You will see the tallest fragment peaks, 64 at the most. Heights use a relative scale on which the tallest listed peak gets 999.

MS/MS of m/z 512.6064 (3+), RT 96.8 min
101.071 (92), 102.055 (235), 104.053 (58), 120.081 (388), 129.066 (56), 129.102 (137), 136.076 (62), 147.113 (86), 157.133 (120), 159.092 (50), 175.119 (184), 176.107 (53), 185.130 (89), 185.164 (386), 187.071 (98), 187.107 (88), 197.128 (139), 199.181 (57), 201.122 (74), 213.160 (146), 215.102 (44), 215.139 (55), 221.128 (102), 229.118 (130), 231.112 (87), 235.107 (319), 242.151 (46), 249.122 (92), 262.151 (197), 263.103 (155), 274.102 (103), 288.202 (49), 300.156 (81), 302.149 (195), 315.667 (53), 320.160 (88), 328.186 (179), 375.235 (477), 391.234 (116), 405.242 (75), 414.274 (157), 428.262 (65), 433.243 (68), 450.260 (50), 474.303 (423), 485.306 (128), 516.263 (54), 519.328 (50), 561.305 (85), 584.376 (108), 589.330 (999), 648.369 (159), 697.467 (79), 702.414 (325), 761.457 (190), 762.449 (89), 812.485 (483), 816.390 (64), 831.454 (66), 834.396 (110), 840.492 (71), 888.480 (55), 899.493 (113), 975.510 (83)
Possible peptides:
1. FTALQSGEIDVLSR (confidence 0.99)
Precursor mass error: -1.1 ppm
Explained intensity: 64%
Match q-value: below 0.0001
Neutral mass: 1534.797 Da
Residues whose order the peaks leave open: F1-T2
Matched peaks: 589.330 is y5; 375.235 is y3; 474.303 is y4; 120.081 is F immonium; 185.164 is internal VL-CO; 702.414 is y6; 102.055 is E immonium; 262.151 is y2; 302.149 is b3-H2O; 175.119 is y1; 328.186 is internal IDV; 213.160 is internal VL; 229.118 is internal ID; 157.133 is internal AL-CO; 834.396 is b8; 274.102 is internal SGE; 221.128 is a2; 187.071 is internal GE; 101.071 is Q immonium; 249.122 is b2; 185.130 is internal AL; 320.160 is b3; 187.107 is internal DV-CO; 231.112 is b2-H2O; 561.305 is b5; 975.510 is y9; 300.156 is internal GEI; 201.122 is internal LS; 433.243 is b4; 831.454 is y7; 816.390 is b8-H2O; 888.480 is y8; 242.151 is internal LQ; 215.102 is internal DV

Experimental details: Enzymatic digestion was performed using trypsin. Fragmentation was carried out by HCD, with Orbitrap Exploris 480 as the instrument.